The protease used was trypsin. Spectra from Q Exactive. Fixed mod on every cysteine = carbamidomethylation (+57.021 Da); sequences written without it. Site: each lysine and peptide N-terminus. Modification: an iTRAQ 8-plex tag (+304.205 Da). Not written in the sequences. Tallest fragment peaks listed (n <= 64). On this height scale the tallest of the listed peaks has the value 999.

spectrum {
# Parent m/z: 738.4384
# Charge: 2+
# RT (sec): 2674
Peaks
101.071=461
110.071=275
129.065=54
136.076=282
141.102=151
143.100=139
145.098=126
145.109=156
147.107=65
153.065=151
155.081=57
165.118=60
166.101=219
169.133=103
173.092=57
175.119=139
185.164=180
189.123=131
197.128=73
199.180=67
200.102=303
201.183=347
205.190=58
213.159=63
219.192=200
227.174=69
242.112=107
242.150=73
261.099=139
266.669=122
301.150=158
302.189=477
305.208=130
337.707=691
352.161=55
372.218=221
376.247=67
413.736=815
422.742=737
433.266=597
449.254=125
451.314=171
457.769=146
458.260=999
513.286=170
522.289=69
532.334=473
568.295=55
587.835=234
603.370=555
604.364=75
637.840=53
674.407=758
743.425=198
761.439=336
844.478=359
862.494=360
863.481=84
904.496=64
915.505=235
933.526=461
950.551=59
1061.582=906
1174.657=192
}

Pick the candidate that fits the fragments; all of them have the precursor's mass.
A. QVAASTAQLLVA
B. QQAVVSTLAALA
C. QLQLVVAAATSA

Best fit: A

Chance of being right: 0.99
Peaks accounted for:
- 101.071: imm Q
- 189.123: y2
- 242.150: VAA internal
- 301.150: TAQ internal
- 305.208: cleaved tag
- 433.266: b1
- 532.334: b2
- 603.370: b3
- 674.407: b4
- 743.425: b5-H2O
- 761.439: b5
- 844.478: b6-H2O
- 862.494: b6
- 915.505: b7-H2O
- 933.526: b7
- 1061.582: b8
- 1174.657: b9